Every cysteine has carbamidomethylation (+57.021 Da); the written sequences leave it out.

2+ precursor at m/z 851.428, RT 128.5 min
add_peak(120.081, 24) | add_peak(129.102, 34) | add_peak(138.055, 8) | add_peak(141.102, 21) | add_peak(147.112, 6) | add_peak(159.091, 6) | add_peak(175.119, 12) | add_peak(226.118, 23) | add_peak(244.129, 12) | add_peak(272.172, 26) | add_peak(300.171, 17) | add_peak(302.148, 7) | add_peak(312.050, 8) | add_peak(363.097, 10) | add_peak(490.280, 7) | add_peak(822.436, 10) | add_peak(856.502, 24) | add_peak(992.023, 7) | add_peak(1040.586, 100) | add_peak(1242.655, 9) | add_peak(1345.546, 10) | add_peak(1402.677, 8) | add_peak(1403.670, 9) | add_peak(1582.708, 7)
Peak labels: 175.119: y1; 272.172: y2; 490.280: y4; 856.502: y8; 1040.586: y10; 1242.655: y12; 1402.677: y13; 300.171: b2; 363.097: int(CSD); 120.081: immonium F; 159.091: immonium W; 1403.670: y13+i
Call: IWCSDPSPGIVAFPR (prob. 0.99)
Chemical formula: C78H116N20O21S; Organism: Macaca mulatta

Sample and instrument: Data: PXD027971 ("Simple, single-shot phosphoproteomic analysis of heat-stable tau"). Species in the dataset: Macaca mulatta and Rattus norvegicus. Sample details: material: dorsolateral prefrontal cortex; time: 28.6 years of age; age group: aged; extract: heat-stable fraction, total lysate (unenriched). Peptides were produced with trypsin as the protease. Spectra from Q Exactive.